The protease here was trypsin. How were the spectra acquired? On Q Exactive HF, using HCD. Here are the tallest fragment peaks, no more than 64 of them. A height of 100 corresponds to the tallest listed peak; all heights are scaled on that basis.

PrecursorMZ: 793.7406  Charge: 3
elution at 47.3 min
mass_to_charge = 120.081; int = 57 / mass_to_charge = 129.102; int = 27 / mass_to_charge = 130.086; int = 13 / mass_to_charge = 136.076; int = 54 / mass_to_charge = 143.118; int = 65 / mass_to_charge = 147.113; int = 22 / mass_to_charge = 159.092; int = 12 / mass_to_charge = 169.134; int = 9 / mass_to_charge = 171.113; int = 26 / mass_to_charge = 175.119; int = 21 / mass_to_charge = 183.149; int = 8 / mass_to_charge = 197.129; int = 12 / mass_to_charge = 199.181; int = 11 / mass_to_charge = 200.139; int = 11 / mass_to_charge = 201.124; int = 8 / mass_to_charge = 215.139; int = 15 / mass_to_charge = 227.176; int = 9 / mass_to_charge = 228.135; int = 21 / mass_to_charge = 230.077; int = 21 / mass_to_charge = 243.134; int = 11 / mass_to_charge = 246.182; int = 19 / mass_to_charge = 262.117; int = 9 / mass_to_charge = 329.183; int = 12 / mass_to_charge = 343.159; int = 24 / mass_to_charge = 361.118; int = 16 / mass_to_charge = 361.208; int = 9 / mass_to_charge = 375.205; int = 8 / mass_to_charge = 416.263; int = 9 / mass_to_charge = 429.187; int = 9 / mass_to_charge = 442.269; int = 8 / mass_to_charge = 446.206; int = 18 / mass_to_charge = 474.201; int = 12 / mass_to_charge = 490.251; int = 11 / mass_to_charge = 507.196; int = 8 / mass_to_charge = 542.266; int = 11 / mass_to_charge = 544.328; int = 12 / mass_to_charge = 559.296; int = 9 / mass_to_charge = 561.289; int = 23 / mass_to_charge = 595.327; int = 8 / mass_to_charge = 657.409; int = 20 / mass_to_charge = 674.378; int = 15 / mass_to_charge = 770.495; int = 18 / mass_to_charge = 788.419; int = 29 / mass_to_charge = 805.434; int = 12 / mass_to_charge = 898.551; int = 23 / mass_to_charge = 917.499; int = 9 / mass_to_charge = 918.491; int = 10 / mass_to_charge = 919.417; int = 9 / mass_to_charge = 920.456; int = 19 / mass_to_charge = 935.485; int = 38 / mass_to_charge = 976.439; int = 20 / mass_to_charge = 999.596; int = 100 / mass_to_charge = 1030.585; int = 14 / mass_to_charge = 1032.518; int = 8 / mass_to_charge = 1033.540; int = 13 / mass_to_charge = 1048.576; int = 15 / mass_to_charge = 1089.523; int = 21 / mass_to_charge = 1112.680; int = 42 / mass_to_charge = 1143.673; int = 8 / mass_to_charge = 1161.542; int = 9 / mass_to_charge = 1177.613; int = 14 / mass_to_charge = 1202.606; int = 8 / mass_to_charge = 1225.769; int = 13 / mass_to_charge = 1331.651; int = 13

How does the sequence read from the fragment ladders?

The neutral mass of the precursor (m/z 793.7406, 3+) is 2378.200 Da.

y ions read from the C-terminal end; the starting point is water plus a proton (19.018):
y1 147.113: +128.095 = K
y2 246.182: +99.069 = V
y3 361.208: +115.026 = D
y4 490.251: +129.043 = E
y5 561.289: +71.038 = A
y6 674.378: +113.089 = L/I
y7 788.419: +114.041 = N
y8 935.485: +147.066 = F
y9 1048.576: +113.091 = L/I
y10 1177.613: +129.037 = E
From the last y ion to the whole peptide (MH+): 1201.59 = a stretch of undetermined residues

Take a proton (1.007) as the start and read the b series from the N-terminus:
b2 171.113: +170.106 = possibly A + V, or G + L/I (order not shown)
b3 228.135: +57.022 = G
b4 375.205: +147.070 = F
b(n) 976.439: +601.234 = a stretch of undetermined residues
b(n) 1089.523: +113.084 = L/I
b(n) 1202.606: +113.083 = L/I
b(n) 1331.651: +129.045 = E

Combined: [170.106 Da]GF[601.234 Da]LLELFNLAEDVK. These steps give only the mass of each gap. L = Leu or Ile.

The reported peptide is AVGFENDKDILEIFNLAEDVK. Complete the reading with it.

AV accounts for the 170.106 gap (calc. 170.106).
ENDKD accounts for the 601.234 gap (calc. 601.234).
Calculated mass 2378.201 Da; observed 2378.200 Da.

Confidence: 99%
Marked peaks: 120.08 (imm F), 129.10 (y1-18), 130.09 (y1-17), 143.12 (a2), 147.11 (y1), 171.11 (b2), 200.14 (a3), 228.14 (b3), 246.18 (y2), 361.21 (y3), 375.21 (b4), 490.25 (y4), 561.29 (y5), 674.38 (y6), 788.42 (y7), 935.49 (y8), 976.44 (b9), 1048.58 (y9), 1089.52 (b10), 1177.61 (y10), 1202.61 (b11), 1331.65 (b12)
Likely interfering peptide: LTNLLIQATEELVK [z=2] - 215.14 (b2), 329.18 (b3), 442.27 (b4), 917.50 (y8), 1030.59 (y9)